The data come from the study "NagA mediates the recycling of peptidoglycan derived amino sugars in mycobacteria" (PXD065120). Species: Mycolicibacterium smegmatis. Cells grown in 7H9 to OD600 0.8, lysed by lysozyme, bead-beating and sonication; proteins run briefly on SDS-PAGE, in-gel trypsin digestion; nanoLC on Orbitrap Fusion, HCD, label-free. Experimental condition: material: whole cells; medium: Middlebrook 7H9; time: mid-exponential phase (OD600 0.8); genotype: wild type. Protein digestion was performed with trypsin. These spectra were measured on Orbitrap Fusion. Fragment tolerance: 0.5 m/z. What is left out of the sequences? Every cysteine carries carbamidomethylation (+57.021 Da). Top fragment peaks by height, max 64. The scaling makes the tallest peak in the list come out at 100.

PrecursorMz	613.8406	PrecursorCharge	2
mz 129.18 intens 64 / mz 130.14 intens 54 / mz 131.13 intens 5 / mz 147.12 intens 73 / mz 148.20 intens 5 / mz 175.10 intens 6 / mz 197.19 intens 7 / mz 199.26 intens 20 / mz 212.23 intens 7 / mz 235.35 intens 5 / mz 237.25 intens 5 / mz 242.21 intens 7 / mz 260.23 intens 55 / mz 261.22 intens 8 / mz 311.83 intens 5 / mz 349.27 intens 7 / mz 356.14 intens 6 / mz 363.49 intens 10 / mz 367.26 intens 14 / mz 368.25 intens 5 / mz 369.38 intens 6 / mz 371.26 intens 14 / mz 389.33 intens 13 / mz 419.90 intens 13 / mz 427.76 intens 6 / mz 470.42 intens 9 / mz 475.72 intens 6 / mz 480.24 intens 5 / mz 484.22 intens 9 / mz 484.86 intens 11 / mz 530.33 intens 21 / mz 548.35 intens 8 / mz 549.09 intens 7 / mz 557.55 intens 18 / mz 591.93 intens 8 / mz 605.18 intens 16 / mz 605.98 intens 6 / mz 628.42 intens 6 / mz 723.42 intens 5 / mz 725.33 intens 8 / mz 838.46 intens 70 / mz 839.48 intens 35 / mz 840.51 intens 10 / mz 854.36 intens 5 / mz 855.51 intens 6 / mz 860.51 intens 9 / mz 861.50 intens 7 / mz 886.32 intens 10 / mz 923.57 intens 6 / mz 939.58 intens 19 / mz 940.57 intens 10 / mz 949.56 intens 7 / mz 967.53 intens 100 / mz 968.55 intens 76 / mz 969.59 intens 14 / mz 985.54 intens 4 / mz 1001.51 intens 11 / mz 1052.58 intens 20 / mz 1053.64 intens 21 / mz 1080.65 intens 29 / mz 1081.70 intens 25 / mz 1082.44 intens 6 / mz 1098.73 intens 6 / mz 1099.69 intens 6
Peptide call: LPRPTTGDELK
Match probability: 0.99
Modifications: none; Precursor error: -0.0 ppm; Bond coverage: 6 of 10; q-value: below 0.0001; Organism: Mycolicibacterium smegmatis; Precursor neutral mass: 1225.667 Da; Stretches of unproven order: P2-R3, P4-G7
Fragment annotation: 129.18 y1-H2O; 147.12 y1; 242.21 y2-H2O; 260.23 y2; 349.27 b3-H2O; 367.26 b3; 371.26 y3-H2O; 389.33 y3; 419.90 b8 2+; 548.35 b5-NH3; 557.55 y10 2+; 605.18 prec-H2O 2+; 723.42 b7; 838.46 b8; 839.48 b8 iso1; 860.51 y8; 949.56 b9-H2O; 967.53 b9; 968.55 b9 iso1; 1052.58 a10; 1080.65 b10; 1081.70 b10 iso1